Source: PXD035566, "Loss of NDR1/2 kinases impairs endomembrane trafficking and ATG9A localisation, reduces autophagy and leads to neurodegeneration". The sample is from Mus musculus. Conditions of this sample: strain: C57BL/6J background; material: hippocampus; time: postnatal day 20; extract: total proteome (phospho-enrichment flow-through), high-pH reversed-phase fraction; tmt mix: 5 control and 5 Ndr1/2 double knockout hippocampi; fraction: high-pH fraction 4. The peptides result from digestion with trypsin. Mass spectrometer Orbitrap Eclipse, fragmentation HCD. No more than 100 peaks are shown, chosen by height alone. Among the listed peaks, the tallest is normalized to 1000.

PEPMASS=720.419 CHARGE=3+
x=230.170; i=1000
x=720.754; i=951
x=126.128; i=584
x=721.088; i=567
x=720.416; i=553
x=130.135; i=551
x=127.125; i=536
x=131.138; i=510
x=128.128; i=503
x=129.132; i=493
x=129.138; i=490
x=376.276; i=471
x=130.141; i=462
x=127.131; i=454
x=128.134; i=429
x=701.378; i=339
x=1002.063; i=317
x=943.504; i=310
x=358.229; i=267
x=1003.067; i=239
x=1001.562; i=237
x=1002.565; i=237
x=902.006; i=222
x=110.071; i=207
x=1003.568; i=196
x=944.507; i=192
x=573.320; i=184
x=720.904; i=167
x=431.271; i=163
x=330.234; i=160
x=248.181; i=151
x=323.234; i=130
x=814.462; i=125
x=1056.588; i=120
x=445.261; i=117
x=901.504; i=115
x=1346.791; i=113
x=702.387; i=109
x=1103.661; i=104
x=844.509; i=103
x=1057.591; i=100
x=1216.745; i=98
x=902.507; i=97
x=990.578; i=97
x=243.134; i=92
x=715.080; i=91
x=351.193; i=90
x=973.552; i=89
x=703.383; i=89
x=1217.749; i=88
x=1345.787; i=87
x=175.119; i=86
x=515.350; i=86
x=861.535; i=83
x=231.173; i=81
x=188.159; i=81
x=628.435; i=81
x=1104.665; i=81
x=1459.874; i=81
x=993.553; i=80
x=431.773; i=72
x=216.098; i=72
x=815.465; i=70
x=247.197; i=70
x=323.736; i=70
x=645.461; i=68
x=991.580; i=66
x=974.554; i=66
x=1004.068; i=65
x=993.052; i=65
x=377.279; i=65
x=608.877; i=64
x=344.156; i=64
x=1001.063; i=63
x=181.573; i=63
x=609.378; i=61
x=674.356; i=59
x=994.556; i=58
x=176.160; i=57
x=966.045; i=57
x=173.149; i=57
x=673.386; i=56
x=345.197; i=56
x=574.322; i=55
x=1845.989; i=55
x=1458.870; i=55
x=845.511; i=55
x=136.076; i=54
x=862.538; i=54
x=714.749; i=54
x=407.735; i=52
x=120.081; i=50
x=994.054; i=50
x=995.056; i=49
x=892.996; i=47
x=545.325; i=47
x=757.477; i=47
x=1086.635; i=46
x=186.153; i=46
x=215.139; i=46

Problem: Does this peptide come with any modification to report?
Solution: Yes, specifically a TMT 6/10/11-plex tag on the N-terminus and a TMT 6/10/11-plex tag on K14.

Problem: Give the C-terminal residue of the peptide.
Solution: Lysine [K].

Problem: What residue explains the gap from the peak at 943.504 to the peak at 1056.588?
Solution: A difference of 113.084 is observed; it matches leucine or isoleucine (L/I), residue mass 113.084.

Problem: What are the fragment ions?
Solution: {"230.170": "whole tag", "720.754": "p^3 13C", "126.128": "tag reporter", "721.088": "p^3 13C2", "720.416": "p^3", "130.135": "tag reporter", "127.125": "tag reporter", "131.138": "tag reporter", "128.128": "tag reporter", "129.132": "tag reporter", "129.138": "tag reporter", "376.276": "y1", "130.141": "tag reporter", "127.131": "tag reporter", "128.134": "tag reporter", "701.378": "b4", "943.504": "b6", "358.229": "b1", "944.507": "b6 13C", "573.320": "b3", "431.271": "y5^2", "330.234": "a1", "323.234": "y3^2", "814.462": "b5", "1056.588": "b7", "445.261": "b2", "1346.791": "y9 13C", "702.387": "b4 13C", "1103.661": "y7", "844.509": "y5-NH3", "1057.591": "b7 13C", "1216.745": "y8", "990.578": "y6", "243.134": "int(LE)", "715.080": "p-NH3^3 13C", "973.552": "y6-NH3", "1217.749": "y8 13C", "1345.787": "y9", "515.350": "y2-NH3", "861.535": "y5", "231.173": "whole tag 13C", "628.435": "y3-NH3", "1104.665": "y7 13C", "1459.874": "y10 13C", "431.773": "y5^2 13C", "216.098": "int(SQ)", "815.465": "b5 13C", "323.736": "y3^2 13C", "645.461": "y3", "991.580": "y6 13C", "974.554": "y6-NH3 13C", "377.279": "y1 13C", "608.877": "y8^2", "344.156": "int(SQQ)", "609.378": "y8^2 13C", "673.386": "a4", "574.322": "b3 13C", "1458.870": "y10", "845.511": "y5-NH3 13C", "862.538": "y5 13C", "714.749": "p-NH3^3", "892.996": "y13-NH3^2", "545.325": "a3", "757.477": "y4-NH3", "1086.635": "y7-NH3", "215.139": "int(LE-CO)"}

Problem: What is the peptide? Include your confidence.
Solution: (+229.16)-QSQQLELLESELRK(+229.16)
Assignment confidence: 99%

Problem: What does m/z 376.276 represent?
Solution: What appears at m/z 376.276 is y1, namely the last residue (K), charge 1+.

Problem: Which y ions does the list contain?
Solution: y1, y3, y5, y6, y7, y8, y9 and y10.

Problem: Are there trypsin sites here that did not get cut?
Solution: The number of missed sites is 1: after R13.